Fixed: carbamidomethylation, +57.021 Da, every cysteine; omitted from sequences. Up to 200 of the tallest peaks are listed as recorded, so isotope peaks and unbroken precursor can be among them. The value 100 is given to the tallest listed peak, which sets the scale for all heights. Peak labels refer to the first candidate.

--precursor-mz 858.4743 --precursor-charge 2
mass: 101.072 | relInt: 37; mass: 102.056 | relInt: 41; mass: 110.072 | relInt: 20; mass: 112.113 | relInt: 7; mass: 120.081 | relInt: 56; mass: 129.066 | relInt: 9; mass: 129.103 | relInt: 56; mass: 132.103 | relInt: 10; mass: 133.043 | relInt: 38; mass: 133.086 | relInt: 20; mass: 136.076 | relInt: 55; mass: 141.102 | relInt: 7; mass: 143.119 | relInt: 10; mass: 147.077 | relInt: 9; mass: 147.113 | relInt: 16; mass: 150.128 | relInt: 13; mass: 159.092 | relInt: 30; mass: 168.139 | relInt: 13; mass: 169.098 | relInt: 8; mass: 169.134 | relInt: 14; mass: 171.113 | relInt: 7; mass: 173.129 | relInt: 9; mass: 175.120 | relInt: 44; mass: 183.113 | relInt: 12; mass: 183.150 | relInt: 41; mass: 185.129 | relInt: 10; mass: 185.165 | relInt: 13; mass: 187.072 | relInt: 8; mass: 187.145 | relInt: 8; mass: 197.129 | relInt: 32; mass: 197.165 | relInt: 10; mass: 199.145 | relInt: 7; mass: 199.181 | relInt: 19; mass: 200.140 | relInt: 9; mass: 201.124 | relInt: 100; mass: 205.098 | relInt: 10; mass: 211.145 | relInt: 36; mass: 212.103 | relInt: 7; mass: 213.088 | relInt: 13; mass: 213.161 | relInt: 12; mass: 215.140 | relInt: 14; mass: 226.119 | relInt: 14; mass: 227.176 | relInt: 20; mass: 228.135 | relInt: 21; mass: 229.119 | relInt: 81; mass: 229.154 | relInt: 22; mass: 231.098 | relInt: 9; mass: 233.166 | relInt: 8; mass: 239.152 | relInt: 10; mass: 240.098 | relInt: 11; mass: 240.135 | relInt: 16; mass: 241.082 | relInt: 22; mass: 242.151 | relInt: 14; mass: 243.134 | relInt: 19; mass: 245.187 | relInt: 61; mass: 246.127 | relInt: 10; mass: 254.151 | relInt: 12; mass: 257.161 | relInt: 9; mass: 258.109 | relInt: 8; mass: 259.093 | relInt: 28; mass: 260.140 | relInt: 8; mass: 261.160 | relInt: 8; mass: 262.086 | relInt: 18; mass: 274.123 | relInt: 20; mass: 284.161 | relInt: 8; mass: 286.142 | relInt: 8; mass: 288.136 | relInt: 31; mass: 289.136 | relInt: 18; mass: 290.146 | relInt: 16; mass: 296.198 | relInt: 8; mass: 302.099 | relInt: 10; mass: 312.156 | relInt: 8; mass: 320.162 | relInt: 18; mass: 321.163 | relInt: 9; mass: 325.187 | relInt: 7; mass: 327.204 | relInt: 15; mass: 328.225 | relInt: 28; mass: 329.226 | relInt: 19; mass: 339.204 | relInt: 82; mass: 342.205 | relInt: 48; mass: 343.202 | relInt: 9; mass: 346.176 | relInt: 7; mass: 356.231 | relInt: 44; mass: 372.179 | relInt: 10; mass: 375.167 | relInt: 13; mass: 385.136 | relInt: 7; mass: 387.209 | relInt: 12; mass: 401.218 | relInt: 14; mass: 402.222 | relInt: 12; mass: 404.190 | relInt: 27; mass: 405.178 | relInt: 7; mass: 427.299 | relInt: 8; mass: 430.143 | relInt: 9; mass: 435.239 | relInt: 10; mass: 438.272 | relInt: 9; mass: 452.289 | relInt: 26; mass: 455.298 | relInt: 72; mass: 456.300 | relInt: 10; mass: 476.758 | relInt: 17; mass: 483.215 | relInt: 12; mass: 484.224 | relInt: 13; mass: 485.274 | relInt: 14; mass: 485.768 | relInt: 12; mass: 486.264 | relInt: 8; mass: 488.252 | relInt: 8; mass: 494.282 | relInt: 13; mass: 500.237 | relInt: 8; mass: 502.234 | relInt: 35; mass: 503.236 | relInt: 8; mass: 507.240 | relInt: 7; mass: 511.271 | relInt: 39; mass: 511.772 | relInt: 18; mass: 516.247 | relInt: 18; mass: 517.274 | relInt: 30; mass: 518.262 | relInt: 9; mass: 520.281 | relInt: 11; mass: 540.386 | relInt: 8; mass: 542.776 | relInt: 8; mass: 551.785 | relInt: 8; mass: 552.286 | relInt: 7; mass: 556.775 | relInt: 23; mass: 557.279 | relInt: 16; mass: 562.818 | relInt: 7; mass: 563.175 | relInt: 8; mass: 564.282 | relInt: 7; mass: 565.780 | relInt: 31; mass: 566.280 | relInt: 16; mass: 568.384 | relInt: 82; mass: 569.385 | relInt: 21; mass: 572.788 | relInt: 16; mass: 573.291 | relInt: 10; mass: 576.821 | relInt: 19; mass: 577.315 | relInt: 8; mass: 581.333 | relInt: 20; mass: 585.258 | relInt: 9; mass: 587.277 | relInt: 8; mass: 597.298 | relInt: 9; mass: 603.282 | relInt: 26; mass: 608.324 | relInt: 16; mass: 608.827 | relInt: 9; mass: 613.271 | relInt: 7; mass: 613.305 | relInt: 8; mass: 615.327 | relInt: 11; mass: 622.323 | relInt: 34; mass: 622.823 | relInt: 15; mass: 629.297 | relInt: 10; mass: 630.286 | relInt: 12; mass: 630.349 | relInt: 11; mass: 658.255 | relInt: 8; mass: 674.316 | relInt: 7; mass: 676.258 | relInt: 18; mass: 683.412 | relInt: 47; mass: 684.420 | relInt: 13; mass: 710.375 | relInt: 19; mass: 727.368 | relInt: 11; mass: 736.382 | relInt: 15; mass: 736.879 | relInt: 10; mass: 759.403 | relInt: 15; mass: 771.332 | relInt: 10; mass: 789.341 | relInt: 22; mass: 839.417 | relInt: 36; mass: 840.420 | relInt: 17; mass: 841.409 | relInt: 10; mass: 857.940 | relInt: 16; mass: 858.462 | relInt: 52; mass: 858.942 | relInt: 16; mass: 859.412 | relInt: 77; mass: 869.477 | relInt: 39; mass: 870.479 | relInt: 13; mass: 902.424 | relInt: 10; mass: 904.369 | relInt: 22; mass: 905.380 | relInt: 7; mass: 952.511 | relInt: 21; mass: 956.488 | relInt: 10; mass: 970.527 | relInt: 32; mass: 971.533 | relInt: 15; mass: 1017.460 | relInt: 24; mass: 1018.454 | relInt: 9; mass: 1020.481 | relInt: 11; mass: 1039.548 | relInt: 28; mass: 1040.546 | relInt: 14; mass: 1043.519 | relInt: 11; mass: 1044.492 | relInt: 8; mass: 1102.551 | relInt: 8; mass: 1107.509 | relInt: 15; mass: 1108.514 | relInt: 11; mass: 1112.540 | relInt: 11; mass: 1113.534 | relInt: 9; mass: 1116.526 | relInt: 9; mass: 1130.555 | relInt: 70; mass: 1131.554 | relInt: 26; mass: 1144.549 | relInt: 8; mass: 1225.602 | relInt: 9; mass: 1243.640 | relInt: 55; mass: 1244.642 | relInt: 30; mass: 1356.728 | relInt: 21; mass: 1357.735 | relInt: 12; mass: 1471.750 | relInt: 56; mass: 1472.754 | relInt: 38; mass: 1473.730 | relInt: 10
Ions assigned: 132.103 y1 +L, 245.187 y2 +I, 257.161 b2 +KQ, 356.231 b3 +V, 455.298 b4 +V, 568.384 b5 +I, 683.412 b6 +D, 869.477 b8 +GE, 435.239 b8(2+), 970.527 b9 +T, 485.768 b9(2+), 1130.555 b10 +C, 565.780 b10(2+), 1243.640 b11 +L, 622.323 b11(2+), 1356.728 b12 +L, 1471.750 b13 +D, 736.382 b13(2+), 227.176 y2-H2O, 342.205 y3-H2O, 239.152 b2-H2O, 240.135 b2-NH3, 339.204 b3-NH3, 438.272 b4-NH3, 952.511 b9-H2O, 476.758 b9-H2O(2+), 1112.540 b10-H2O, 556.775 b10-H2O(2+), 727.368 b13-H2O(2+), 540.386 a5, 286.142 IDG internal, 302.099 DGE internal, 327.204 QVV internal, 387.209 CLL internal, 488.252 TCLL internal, 502.234 CLLD internal, 101.072 imm(Q), 102.056 imm(E), 133.043 imm(C(cam)), 456.300 b4 M+1, 503.236 CLLD internal M+1, 557.279 b10-H2O(2+) M+1, 566.280 b10(2+) M+1, 569.385 b5 M+1, 622.823 b11(2+) M+1, 684.420 b6 M+1, 736.879 b13(2+) M+1, 870.479 b8 M+1, 971.533 b9 M+1, 1113.534 b10-H2O M+1, 1131.554 b10 M+1, 1244.642 b11 M+1, 1357.735 b12 M+1, 1472.754 b13 M+1
Candidate peptides:
1. KQVVIDGETCLLDIL	almost certain
Molecular formula: C75H130N18O25S; Monoisotopic mass: 1714.9175 Da; Cleavages seen: 12 of 14

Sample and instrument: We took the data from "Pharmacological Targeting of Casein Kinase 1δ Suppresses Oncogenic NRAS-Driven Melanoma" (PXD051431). Sample organism: Homo sapiens. Experimental condition: strain: SK-MEL-103; material: cells; treatment: bait: FLAG-S-NRAS Q61R; extract: tandem affinity purification (anti-FLAG then S-protein). Enzyme used for proteolysis: trypsin. How were the spectra acquired? On Q Exactive, using HCD.